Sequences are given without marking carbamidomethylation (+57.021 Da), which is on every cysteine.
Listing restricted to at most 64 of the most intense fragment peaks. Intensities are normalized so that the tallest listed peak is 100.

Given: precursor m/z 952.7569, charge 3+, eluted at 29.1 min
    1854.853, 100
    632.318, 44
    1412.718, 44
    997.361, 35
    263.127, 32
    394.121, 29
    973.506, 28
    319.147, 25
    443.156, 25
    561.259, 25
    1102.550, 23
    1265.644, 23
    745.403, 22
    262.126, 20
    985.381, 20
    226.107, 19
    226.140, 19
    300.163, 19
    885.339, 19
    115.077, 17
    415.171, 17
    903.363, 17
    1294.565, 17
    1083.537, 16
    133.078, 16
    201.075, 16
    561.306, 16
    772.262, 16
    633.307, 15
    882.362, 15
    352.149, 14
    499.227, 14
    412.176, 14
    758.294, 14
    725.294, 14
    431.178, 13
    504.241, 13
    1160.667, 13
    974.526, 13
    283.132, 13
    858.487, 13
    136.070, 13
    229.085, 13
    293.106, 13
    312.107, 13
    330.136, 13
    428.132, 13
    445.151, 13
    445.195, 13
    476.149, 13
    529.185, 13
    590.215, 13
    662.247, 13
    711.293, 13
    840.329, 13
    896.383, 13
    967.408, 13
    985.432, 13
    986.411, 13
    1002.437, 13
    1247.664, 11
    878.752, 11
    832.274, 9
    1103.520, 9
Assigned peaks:
- y3, 319.15
- y5, 561.31
- y6, 632.32
- y7, 745.40
- y8, 858.49
- y9, 973.51
- y10, 1102.55
- y11, 1265.64
- y11++, 633.31
- y12, 1412.72
- y16, 1854.85
- b2, 229.09
- b3, 330.14
- b4, 445.15
- b8, 903.36
- b9, 1002.44
- y4-NH3, 431.18
- b4-NH3, 428.13
- b8-H2O, 885.34
- b9-NH3, 985.43
- int DSEI, 445.20
Interpretation: NNTDSEIEVPQGCFYEDILALEGDK (firm, 99%)
Modifications: only the fixed ones
Mass error: -11.1 ppm

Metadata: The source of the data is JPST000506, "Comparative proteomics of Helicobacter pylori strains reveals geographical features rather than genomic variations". Protease for the digest: trypsin.